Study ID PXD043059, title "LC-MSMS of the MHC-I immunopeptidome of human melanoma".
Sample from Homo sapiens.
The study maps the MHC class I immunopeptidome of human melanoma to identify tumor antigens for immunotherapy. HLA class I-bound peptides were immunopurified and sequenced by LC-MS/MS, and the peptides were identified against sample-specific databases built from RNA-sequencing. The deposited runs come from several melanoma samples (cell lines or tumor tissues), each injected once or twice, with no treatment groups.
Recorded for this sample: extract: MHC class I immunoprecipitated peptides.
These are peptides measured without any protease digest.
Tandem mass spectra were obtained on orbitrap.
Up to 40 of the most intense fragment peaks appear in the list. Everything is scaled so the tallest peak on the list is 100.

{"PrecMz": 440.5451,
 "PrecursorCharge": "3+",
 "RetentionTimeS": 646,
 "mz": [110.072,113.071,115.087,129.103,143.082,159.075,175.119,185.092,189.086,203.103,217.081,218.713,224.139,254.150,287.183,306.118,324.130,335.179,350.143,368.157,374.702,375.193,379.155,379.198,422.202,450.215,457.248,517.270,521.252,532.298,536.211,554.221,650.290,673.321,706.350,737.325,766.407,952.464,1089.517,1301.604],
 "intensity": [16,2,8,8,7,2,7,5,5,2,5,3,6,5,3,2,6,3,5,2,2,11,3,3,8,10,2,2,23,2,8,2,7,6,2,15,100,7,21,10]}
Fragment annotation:
175.119: y1
532.298: y4
335.179: y5++
766.407: y6
952.464: y8
1089.517: y9
368.157: b3
554.221: b5
374.702: y6-H2O++
375.193: y6-NH3++
350.143: b3-H2O
536.211: b5-H2O
203.103: a2
324.130: internal-HAD
110.072: imm. H
Proposed peptides:
1. ETHADPHNSRR, 99%
Calculated mass: 1318.6127 Da
Intensity explained: 56%
Precursor neutral mass: 1318.613 Da